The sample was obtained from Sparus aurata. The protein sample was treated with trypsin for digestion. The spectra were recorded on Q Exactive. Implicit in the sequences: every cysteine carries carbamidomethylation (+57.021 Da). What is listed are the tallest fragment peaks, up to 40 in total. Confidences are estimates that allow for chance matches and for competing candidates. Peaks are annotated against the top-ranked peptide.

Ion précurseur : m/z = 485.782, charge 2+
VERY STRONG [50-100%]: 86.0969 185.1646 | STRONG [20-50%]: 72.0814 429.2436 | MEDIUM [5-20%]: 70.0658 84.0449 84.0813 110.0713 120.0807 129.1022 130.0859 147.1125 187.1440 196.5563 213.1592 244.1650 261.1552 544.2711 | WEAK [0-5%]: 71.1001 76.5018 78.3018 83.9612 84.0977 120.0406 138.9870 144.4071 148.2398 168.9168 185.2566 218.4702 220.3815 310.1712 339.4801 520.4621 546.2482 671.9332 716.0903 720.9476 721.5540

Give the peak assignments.
147.1125 -> y1; 261.1552 -> y2; 429.2436 -> y4; 544.2711 -> y5; 213.1592 -> b2; 129.1022 -> y1-H2O; 130.0859 -> y1-NH3; 185.1646 -> a2; 70.0658 -> Imm-P; 72.0814 -> Imm-V; 84.0813 -> Imm-K-NH3; 86.0969 -> Imm-L/I

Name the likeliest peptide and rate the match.
IVTLDPANK
Probability correct: 0.99
Next best: none

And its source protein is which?
Complement C3-like (LOC115582874, A0A671YQN5), residues 940 to 948; it is shared, with other genes numbering 2.

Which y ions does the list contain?
y1, y2, y4 and y5.

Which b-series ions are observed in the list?
b2.

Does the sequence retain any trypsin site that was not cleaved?
The peptide contains none.